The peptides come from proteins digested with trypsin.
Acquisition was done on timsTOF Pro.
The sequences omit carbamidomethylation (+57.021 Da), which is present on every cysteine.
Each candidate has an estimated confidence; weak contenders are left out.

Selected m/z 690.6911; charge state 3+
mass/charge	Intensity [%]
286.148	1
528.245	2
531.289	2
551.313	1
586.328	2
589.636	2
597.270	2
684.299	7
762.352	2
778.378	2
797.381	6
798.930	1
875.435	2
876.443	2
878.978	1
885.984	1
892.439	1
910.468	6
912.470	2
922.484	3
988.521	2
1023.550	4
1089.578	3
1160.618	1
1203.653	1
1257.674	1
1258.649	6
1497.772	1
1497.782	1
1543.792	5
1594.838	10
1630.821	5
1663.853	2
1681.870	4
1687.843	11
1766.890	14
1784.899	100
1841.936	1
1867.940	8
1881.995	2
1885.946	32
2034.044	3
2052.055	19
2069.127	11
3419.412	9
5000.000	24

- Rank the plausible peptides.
  ALTPGSATNPHLLLSGSYDR
Assignment confidence: 0.99

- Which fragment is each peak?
  528.245 [int(PGSATN)]; 597.270 [y5]; 684.299 [y6]; 797.381 [y7]; 910.468 [b10]; 1023.550 [y9]; 1160.618 [b12]; 1257.674 [y11]; 1543.792 [y14]; 1630.821 [y15]; 1687.843 [y16]; 1766.890 [y17-H2O]; 1784.899 [y17]; 1867.940 [y18-H2O]; 1885.946 [y18]

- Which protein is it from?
  U3 small nucleolar RNA-associated protein 15 homolog (EDS130_LOCUS25896, A0A814X513, Adineta ricciae), residues 173 to 192 (not unique: other genes encoding it, 4).

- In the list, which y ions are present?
  y5, y6, y7, y9, y11, y14, y15, y16, y17 and y18.